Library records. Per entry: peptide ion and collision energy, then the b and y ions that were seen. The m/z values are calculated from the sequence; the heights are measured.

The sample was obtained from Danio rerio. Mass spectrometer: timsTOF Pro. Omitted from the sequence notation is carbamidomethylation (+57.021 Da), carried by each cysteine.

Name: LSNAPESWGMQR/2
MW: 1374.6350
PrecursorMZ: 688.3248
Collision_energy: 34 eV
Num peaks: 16
303.18 88 y2
315.17 39 b3
386.20 31 b4
434.22 35 y3
483.26 36 b5
491.24 48 y4
612.30 28 b6
677.32 20 y5
699.33 21 b7
764.35 58 y6
893.39 56 y7
990.45 100 y8
1061.48 42 y9
1073.47 19 b10
1175.53 14 y10
1262.56 11 y11

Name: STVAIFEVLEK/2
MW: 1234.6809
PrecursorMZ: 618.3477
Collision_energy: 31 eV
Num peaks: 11
276.16 21 y2
288.16 46 b3
359.19 58 b4
389.24 94 y3
472.28 21 b5
488.31 100 y4
619.34 90 b6
764.42 65 y6
877.50 52 y7
948.54 58 y8
1047.61 25 y9

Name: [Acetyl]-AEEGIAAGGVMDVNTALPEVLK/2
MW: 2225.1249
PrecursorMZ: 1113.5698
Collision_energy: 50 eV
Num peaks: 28
243.10 10 b2
260.20 11 y2
359.27 15 y3
372.14 51 b3
429.16 92 b4
488.31 5 y4
542.25 100 b5
585.36 88 y5
613.28 70 b6
684.32 56 b7
698.44 20 y6
741.34 10 b8
769.48 8 y7
798.36 25 b9
870.53 6 y8
897.43 14 b10
984.57 17 y9
1028.47 2 b11
1083.64 4 y10
1143.50 1 b12
1198.67 8 y11
1242.57 2 b13
1329.71 9 y12
1428.78 2 y13
1457.66 1 b15
1485.80 3 y14
1542.82 2 y15
1613.86 4 y16

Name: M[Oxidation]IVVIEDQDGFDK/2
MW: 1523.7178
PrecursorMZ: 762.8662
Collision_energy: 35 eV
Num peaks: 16
261.13 33 b2
262.14 6 y2
360.20 100 b3
409.21 24 y3
459.26 67 b4
466.23 36 y4
572.35 72 b5
581.26 51 y5
701.39 13 b6
709.32 23 y6
824.34 18 y7
953.38 61 y8
1059.50 18 b9
1066.47 80 y9
1165.54 47 y10
1264.61 31 y11

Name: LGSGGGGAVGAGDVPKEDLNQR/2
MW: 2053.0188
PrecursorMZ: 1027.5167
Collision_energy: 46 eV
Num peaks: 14
417.22 73 y3
429.21 100 b6
486.23 52 b7
530.30 19 y4
557.27 25 b8
645.33 73 y5
656.34 100 b9
713.36 46 b10
774.37 69 y6
784.39 83 b11
841.42 85 b12
999.52 94 y8
1098.59 21 y9
1213.62 17 y10

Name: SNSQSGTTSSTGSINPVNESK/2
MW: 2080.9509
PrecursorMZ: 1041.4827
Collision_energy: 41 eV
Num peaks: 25
234.14 28 y2
289.11 67 b3
363.19 33 y3
417.17 11 b4
477.23 73 y4
504.20 11 b5
561.23 11 b6
576.30 36 y5
662.27 42 b7
673.35 100 y6
763.32 34 b8
787.39 36 y7
850.35 76 b9
900.48 48 y8
987.51 26 y9
1038.43 12 b11
1044.53 28 y10
1095.45 24 b12
1145.58 36 y11
1182.49 28 b13
1232.61 48 y12
1295.57 11 b14
1319.64 13 y13
1409.61 22 b15
1420.69 42 y14